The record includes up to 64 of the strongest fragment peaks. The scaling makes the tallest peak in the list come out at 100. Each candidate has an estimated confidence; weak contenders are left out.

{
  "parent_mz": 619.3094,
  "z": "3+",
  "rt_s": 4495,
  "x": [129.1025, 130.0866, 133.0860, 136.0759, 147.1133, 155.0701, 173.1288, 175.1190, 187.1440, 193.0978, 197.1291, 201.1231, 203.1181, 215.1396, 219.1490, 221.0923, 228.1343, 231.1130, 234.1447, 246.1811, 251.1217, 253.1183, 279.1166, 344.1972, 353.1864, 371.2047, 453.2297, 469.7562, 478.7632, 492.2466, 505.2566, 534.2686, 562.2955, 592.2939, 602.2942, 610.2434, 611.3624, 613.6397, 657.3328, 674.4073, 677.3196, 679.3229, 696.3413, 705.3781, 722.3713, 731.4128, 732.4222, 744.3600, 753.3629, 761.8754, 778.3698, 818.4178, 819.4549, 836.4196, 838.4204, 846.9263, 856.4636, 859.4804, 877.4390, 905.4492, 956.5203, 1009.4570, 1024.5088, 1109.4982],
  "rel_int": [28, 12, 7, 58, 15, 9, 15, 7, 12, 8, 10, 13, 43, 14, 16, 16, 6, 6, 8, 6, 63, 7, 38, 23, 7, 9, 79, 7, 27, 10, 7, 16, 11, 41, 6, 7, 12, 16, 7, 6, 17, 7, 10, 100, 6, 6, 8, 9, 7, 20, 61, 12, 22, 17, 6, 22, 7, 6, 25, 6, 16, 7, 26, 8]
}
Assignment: YGLNQM(diox)ADEKESLVVK
Assignment confidence: weak, 40%
Competing matches: none found
Marked peaks:
y1	147.1133
y2	246.1811
y3^2	173.1288
y6	674.4073
y13^2	761.8754
y14^2	818.4178
y15^2	846.9263
b2	221.0923
y1-H2O	129.1025
y1-NH3	130.0866
y12-NH3^2	696.3413
y13-NH3^2	753.3629
y15-NH3^2	838.4204
a2	193.0978
parent-NH3^3	613.6397
Imm-Y	136.0759

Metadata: Species of origin: Saccharomyces cerevisiae. The study asks how nucleocytoplasmic shuttling of the yeast mRNA decay factor Xrn1, imported by the karyopherin Kap120 through two nuclear localization sequences, controls mRNA synthesis and decay. Proteomics runs profile the interactome of FLAG-tagged Xrn1 purified from yeast. Sample details: treatment: anti-FLAG pull-down (bait Xrn1-FLAG); extract: SDS-PAGE in-gel tryptic digest. Proteins were subjected to digestion with trypsin. Mass spectrometer Q Exactive, fragmentation HCD.